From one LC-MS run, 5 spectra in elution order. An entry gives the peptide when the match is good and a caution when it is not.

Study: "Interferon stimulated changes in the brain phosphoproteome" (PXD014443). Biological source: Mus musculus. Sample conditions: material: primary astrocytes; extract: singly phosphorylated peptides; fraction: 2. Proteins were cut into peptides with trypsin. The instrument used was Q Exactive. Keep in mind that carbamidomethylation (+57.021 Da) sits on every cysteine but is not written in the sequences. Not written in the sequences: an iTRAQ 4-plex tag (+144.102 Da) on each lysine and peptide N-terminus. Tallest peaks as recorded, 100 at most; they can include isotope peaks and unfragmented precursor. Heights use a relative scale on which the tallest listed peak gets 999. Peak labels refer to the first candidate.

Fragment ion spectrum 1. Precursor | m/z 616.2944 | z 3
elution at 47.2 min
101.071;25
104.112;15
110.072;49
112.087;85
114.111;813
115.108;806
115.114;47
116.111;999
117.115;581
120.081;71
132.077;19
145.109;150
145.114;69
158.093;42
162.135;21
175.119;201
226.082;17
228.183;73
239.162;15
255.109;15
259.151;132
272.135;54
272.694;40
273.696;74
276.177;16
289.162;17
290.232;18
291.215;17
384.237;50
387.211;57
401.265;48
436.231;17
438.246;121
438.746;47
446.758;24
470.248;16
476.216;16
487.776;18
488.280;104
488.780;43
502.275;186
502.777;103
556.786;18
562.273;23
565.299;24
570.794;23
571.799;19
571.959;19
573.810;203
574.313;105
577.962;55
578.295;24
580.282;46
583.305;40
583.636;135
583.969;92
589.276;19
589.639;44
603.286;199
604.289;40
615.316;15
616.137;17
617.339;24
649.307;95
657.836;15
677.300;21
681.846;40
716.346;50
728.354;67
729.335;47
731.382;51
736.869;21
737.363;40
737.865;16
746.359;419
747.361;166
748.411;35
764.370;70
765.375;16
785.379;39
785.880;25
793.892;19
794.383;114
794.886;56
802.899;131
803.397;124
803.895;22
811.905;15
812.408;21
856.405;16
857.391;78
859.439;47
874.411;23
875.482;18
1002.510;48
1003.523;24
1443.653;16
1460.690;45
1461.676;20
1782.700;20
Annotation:
mz,ion
175.12,y1
289.16,y2
436.23,y3
580.28,y5
259.15,b1
387.21,b2
603.29,b4
875.48,b5
438.25,b5(2+)
502.28,b6(2+)
158.09,y1-NH3
272.14,y2-NH3
562.27,y5-H2O
649.31,y6-H3PO4
746.36,y7-H3PO4
874.41,y8-H3PO4
573.81,y9-H3PO4(2+)
1443.65,y11-NH3
681.85,y11-H3PO4(2+)
470.25,b3-H2O
583.64,precursor-H3PO4(3+)
401.27,internal-KQ
617.34,internal-QTDK
101.07,imm(Q)
112.09,imm(R-NH3)
120.08,imm(F)
145.11,cleaved tag
114.11,reporter ion
115.11,reporter ion
115.11,reporter ion
116.11,reporter ion
117.12,reporter ion
438.75,b5(2+) iso1
502.78,b6(2+) iso1
574.31,y9-H3PO4(2+) iso1
583.97,precursor-H3PO4(3+) iso1
604.29,b4 iso1
747.36,y7-H3PO4 iso1
Matches: {"NQTDKQPS(ph)GSFNR": "85%", "NQTDKQPSGS(ph)FNR": "15%"}
The doubt is over which residue is modified.
Elemental formula: C68[13C]6H120N23[15N]2O28P | Share of listed intensity explained: 73% | Cleavages seen: 9 of 12 | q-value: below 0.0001 | Protein: Leiomodin-1 (Lmod1, Q8BVA4) | Measured neutral mass: 1845.861 Da

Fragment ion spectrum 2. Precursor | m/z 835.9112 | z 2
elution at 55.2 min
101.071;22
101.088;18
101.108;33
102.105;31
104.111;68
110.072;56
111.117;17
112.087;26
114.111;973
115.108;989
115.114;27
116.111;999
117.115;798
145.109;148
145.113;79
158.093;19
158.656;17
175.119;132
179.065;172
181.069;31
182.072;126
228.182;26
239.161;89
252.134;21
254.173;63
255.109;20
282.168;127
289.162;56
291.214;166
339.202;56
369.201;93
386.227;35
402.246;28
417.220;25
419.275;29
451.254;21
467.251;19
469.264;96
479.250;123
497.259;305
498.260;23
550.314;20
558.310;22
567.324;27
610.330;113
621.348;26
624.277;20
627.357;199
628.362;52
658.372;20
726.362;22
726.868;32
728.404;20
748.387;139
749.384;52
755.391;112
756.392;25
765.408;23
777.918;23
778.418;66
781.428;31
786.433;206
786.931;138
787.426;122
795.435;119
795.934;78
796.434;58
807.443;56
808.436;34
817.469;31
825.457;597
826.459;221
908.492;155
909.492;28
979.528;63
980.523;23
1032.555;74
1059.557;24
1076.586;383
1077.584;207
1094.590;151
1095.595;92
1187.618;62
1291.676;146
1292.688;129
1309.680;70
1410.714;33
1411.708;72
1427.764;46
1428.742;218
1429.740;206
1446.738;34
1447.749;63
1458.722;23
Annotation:
mz,ion
175.12,y1
289.16,y2
417.22,y3
627.36,y5
728.40,y6
825.46,y7
282.17,b1
369.20,b2
497.26,b3
158.09,y1-NH3
610.33,y5-NH3
807.44,y7-H2O
808.44,y7-NH3
908.49,y8-H3PO4
979.53,y9-H3PO4
1076.59,y10-H3PO4
1291.68,y12-H3PO4
479.25,b3-H2O
748.39,b6-H3PO4
254.17,a1
469.26,a3
339.20,internal-PLQ
101.07,imm(Q)
110.07,imm(H)
112.09,imm(R-NH3)
145.11,cleaved tag
114.11,reporter ion
115.11,reporter ion
115.11,reporter ion
116.11,reporter ion
117.12,reporter ion
498.26,b3 iso1
628.36,y5 iso1
749.38,b6-H3PO4 iso1
826.46,y7 iso1
909.49,y8-H3PO4 iso1
980.52,y9-H3PO4 iso1
1077.58,y10-H3PO4 iso1
1292.69,y12-H3PO4 iso1
Matches: {"HSQPAT(ph)PTPLQNR": "99%"}
Elemental formula: C65[13C]3H112N22[15N]O24P | Share of listed intensity explained: 69% | Cleavages seen: 9 of 12 | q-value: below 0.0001 | Protein: PDZ and LIM domain protein 7 (Pdlim7, Q3TJD7) | Measured neutral mass: 1669.808 Da

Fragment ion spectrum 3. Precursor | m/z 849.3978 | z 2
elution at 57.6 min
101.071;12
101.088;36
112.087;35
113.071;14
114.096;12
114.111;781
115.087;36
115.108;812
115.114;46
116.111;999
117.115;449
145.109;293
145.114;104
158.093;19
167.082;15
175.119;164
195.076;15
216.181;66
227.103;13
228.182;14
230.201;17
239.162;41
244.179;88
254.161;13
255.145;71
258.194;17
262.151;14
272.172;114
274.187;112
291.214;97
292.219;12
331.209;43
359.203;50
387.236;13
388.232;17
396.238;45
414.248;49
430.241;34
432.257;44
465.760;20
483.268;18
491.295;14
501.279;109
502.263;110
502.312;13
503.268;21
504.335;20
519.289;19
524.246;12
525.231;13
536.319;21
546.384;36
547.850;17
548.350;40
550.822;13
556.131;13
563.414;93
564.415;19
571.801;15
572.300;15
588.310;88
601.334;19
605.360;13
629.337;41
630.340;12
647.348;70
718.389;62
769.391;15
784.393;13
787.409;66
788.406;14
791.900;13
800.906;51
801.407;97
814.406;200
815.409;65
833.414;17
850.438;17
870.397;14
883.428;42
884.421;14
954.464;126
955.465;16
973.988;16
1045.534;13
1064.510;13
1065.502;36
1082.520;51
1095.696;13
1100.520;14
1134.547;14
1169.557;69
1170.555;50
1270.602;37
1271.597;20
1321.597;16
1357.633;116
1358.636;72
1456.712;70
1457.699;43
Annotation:
mz,ion
175.12,y1
272.17,y2
359.20,y3
430.24,y4
501.28,y5
588.31,y6
244.18,b1
331.21,b2
432.26,b3
519.29,b4
647.35,b5
718.39,b6
158.09,y1-NH3
254.16,y2-H2O
255.15,y2-NH3
483.27,y5-H2O
414.25,b3-H2O
629.34,b5-H2O
787.41,b7-H3PO4
1321.60,b12-H2O
216.18,a1
491.30,a4
101.07,imm(Q)
112.09,imm(R-NH3)
145.11,cleaved tag
114.11,reporter ion
115.11,reporter ion
115.11,reporter ion
116.11,reporter ion
117.12,reporter ion
630.34,b5-H2O iso1
788.41,b7-H3PO4 iso1
Matches: {"VSTSQAS(ph)PQSAASPR": "90%"}
Elemental formula: C63[13C]3H113N21[15N]O28P | Share of listed intensity explained: 65% | Cleavages seen: 12 of 14 | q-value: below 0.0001 | Protein: RB1-inducible coiled-coil protein 1 (Rb1cc1, Q9ESK9) | Measured neutral mass: 1696.781 Da

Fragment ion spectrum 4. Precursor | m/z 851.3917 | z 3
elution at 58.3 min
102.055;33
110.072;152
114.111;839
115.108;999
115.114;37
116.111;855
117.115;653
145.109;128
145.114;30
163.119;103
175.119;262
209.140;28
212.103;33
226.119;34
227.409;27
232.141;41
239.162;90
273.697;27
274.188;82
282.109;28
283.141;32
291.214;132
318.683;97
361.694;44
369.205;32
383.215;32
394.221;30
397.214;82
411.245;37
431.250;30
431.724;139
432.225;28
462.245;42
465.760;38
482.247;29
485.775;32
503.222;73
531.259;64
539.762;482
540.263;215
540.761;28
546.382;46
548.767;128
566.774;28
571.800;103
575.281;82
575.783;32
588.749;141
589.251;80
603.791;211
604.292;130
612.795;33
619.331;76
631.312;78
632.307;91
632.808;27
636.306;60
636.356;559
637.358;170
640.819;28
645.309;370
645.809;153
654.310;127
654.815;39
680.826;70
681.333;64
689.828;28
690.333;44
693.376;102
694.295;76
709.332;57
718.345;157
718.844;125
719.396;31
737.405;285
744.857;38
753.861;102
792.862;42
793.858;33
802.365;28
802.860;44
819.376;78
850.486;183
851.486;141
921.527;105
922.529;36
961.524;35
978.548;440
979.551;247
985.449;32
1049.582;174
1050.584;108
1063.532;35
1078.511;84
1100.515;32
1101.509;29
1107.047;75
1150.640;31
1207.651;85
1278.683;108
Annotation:
mz,ion
175.12,y1
274.19,y2
411.25,y3
636.36,y5
318.68,y5(2+)
737.41,y6
921.53,y8
978.55,y9
1049.58,y10
1150.64,y11
1207.65,y12
1278.68,y13
232.14,b1
369.21,b2
394.22,y3-NH3
619.33,y5-NH3
719.40,y6-H2O
961.52,y9-NH3
361.69,b5-H3PO4(2+)
397.21,b6-H3PO4(2+)
588.75,b9-H3PO4(2+)
802.86,b15-H3PO4(2+)
462.25,internal-PQHV
110.07,imm(H)
145.11,cleaved tag
114.11,reporter ion
115.11,reporter ion
115.11,reporter ion
116.11,reporter ion
117.12,reporter ion
589.25,b9-H3PO4(2+) iso1
637.36,y5 iso1
922.53,y8 iso1
979.55,y9 iso1
1050.58,y10 iso1
Matches: {"SHS(ph)RQAS(ph)TDAGTAGALTPQHVR": "50%", "SHS(ph)RQAST(ph)DAGTAGALTPQHVR": "35%", "S(ph)HSRQAS(ph)TDAGTAGALTPQHVR": "5%"}
The doubt is over which residue is modified.
Protein: Transcriptional coactivator YAP1 (Yap1, P46938) | Measured neutral mass: 2551.153 Da

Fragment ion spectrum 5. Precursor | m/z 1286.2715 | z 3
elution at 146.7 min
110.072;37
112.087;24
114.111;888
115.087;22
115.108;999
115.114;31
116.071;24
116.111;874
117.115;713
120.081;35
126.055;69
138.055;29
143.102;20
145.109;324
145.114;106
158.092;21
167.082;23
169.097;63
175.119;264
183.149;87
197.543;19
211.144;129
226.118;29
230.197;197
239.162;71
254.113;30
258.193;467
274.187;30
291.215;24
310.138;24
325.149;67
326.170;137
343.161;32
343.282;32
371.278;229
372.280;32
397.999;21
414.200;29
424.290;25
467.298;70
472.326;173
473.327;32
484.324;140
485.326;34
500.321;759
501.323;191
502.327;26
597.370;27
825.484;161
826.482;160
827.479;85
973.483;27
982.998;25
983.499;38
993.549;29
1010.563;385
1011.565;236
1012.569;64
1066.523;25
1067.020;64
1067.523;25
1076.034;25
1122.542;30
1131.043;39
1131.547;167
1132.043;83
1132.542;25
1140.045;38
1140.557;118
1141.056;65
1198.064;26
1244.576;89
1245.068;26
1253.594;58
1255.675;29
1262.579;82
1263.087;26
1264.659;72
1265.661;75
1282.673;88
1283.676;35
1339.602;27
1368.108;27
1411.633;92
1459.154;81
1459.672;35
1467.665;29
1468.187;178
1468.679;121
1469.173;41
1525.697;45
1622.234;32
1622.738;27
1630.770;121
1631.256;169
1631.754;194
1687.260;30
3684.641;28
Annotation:
mz,ion
175.12,y1
274.19,y2
484.32,y4
1010.56,y10
258.19,b1
371.28,b2
500.32,b3
597.37,b4
825.48,b6
1687.26,b33(2+)
158.09,y1-NH3
467.30,y4-NH3
1264.66,y13-H3PO4
1066.52,y23-H3PO4(2+)
1131.04,y24-H3PO4(2+)
1467.67,y31-H3PO4(2+)
230.20,a1
343.28,a2
472.33,a3
183.15,internal-PL-CO
211.14,internal-PL
326.17,internal-PLD
343.16,internal-PSGT
112.09,imm(R-NH3)
145.11,cleaved tag
114.11,reporter ion
115.11,reporter ion
115.11,reporter ion
116.11,reporter ion
117.12,reporter ion
372.28,b2 iso1
473.33,a3 iso1
485.33,y4 iso1
501.32,b3 iso1
502.33,b3 iso2
826.48,b6 iso1
827.48,b6 iso2
1011.57,y10 iso1
1012.57,y10 iso2
1067.02,y23-H3PO4(2+) iso1
1067.52,y23-H3PO4(2+) iso2
1265.66,y13-H3PO4 iso1
Matches: {"LLEPLDLSGGDEDEGEAAGGPRGDNAS(ph)PSPSGTPLVR": "75%", "LLEPLDLS(ph)GGDEDEGEAAGGPRGDNASPSPSGTPLVR": "15%"}
The doubt is over which residue is modified.
Measured neutral mass: 3855.793 Da